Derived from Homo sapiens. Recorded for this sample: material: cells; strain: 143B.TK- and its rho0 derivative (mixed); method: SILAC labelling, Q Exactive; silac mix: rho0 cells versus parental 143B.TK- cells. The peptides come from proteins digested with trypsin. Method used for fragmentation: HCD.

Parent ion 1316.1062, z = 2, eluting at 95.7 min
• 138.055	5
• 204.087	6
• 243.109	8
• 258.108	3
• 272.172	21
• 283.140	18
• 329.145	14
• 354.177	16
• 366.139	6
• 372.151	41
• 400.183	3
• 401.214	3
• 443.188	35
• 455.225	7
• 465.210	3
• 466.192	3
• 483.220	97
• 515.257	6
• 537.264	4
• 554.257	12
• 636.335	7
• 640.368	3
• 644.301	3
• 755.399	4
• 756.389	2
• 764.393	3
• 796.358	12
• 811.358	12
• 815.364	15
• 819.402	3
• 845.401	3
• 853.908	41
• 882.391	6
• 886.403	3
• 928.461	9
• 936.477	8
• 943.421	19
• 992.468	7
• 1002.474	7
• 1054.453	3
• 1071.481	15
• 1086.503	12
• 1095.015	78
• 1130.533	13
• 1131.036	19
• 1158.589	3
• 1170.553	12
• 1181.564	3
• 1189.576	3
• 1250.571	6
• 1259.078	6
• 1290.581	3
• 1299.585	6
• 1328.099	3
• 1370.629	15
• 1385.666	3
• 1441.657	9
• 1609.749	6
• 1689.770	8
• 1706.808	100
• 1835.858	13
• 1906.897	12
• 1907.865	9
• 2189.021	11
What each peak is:
* 272.172 = y2
* 401.214 = y3
* 515.257 = y4
* 644.301 = y5
* 815.364 = y7
* 886.403 = y8
* 943.421 = y9
* 1071.481 = y10
* 1170.553 = y11
* 1299.585 = y12
* 1370.629 = y13
* 1441.657 = y14
* 1609.749 = y16
* 1706.808 = y17
* 853.908 = y17^2
* 1835.858 = y18
* 1906.897 = y19
* 2189.021 = y22
* 1095.015 = y22^2
* 1130.533 = y23^2
* 1259.078 = y25^2
* 243.109 = b2
* 372.151 = b3
* 443.188 = b4
* 796.358 = b8
* 1054.453 = y10-NH3
* 1689.770 = y17-NH3
* 845.401 = y17-NH3^2
* 1086.503 = y22-NH3^2
* 1250.571 = y25-NH3^2
* 258.108 = QE internal
* 283.140 = PGQ internal
* 329.145 = QEA internal
* 354.177 = APGQ internal
* 483.220 = PGQAE internal
* 537.264 = PPAAAE internal
* 1131.036 = y23^2 M+1
Proposed peptides:
1) [Carbamyl]-AQEAPGQAEPPAAAEVQGAGNENEPR 0.99
Molecular formula: C107H167N35O43; Monoisotopic mass: 2630.1957 Da; Precursor error: +0.8 ppm; Bond coverage: 20 of 25; Taxon: Homo sapiens; Neutral mass: 2630.198 Da